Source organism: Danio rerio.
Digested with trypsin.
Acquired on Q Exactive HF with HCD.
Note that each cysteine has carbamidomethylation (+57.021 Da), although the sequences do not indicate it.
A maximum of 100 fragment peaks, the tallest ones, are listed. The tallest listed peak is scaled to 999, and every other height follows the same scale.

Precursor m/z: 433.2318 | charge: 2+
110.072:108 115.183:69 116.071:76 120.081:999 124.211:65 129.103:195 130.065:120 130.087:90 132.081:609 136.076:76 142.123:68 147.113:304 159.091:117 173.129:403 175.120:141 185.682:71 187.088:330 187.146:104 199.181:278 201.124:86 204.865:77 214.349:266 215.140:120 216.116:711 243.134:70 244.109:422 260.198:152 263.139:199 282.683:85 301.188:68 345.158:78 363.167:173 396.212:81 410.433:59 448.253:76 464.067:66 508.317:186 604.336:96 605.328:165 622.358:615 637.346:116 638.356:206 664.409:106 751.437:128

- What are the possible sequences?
  GWNTFIK
Confidence: high, 95%

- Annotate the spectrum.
  120.08 = immonium F, 129.10 = y1-H2O, 130.09 = y1-NH3, 147.11 = y1, 159.09 = immonium W, 216.12 = a2, 244.11 = b2, 260.20 = y2, 345.16 = internal-NTF-H2O, 363.17 = internal-NTF, 396.21 = y6-NH3++, 508.32 = y4, 605.33 = y5-NH3, 622.36 = y5

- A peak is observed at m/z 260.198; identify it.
  Ion y2 is the peak at m/z 260.198: the last 2 residues (IK), charge 1+.

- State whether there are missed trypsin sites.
  No missed cleavages.

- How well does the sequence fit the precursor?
  Against the calculated m/z of 433.2320, the error is -0.4 ppm.

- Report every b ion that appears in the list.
  b2.